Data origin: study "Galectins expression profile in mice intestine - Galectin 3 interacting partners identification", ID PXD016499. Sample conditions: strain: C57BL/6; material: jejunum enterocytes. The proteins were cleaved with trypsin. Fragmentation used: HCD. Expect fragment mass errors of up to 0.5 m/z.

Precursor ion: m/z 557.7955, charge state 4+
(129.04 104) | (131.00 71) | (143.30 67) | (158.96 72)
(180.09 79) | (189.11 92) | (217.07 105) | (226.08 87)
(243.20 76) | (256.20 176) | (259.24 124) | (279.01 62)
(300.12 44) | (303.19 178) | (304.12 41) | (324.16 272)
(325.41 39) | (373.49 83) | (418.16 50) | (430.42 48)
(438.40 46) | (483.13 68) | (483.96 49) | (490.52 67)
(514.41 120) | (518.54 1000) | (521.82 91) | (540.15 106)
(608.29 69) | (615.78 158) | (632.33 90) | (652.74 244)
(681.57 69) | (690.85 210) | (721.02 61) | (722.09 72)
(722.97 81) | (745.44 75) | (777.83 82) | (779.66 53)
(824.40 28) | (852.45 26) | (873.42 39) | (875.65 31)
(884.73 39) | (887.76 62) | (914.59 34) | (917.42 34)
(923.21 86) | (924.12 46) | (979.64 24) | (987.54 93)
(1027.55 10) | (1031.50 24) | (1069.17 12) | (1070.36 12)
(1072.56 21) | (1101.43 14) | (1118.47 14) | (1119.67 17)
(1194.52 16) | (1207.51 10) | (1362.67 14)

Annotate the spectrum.
y_18^3+ (690.85), y_2 (303.19), b_3 (256.20), y_16^3+ or y_10-NH3^2+ (615.78), y_4^2+ (259.24), y_8 (987.54), y_5 (632.33), y_16^2+ (923.21), y_6^2+ (373.49), y_6 (745.44), b_2 (158.96), a_2 (131.00), y_11^2+ (681.57), y_15^2+ (887.76), y_3 (418.16), y_14^2+ (852.45)

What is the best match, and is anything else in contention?
1. ASPQAADLLDKMLELDVDKR (confidence 99%)